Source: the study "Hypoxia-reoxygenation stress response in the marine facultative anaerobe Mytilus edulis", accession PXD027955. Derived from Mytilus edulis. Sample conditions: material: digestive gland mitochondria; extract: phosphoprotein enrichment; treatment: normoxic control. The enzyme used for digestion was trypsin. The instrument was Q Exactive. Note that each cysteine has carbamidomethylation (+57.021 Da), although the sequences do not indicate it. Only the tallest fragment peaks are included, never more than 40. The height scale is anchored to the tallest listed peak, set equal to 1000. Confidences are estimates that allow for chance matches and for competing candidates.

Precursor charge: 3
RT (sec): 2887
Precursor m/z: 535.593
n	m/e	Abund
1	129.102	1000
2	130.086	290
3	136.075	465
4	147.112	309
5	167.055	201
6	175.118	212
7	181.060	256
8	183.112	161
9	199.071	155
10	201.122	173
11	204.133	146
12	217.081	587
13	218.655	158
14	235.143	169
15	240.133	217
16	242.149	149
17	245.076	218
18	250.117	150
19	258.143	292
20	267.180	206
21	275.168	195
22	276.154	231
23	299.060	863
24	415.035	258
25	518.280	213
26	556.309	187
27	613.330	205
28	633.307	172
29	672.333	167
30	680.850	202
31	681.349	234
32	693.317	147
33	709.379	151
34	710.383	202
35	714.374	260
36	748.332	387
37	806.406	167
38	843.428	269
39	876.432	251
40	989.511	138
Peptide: DENEKLKDDLEEK
Assignment confidence: 0.99
Modifications: none; Formula: C66H109N17O29; Theoretical neutral mass: 1603.7577 Da; Intensity explained: 45%; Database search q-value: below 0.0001; Protein match: Tropomyosin (MEDL_61074, A0A8S3V3P1); Residues: 22-34; Observed mass: 1603.757 Da
Labelled peaks: 147.112 is y1; 276.154 is y2; 518.280 is y4; 633.307 is y5; 748.332 is y6; 876.432 is y7; 989.511 is y8; 680.850 is y11^2; 245.076 is b2; 129.102 is y1-H2O; 130.086 is y1-NH3; 258.143 is y2-H2O; 672.333 is y11-NH3^2; 217.081 is a2; 681.349 is y11^2 isotope
Probably mixed in: GAILTGPPGTGK (2+), giving 204.133 is y2; 242.149 is b3; 556.309 is y6; 613.330 is y7; 714.374 is y8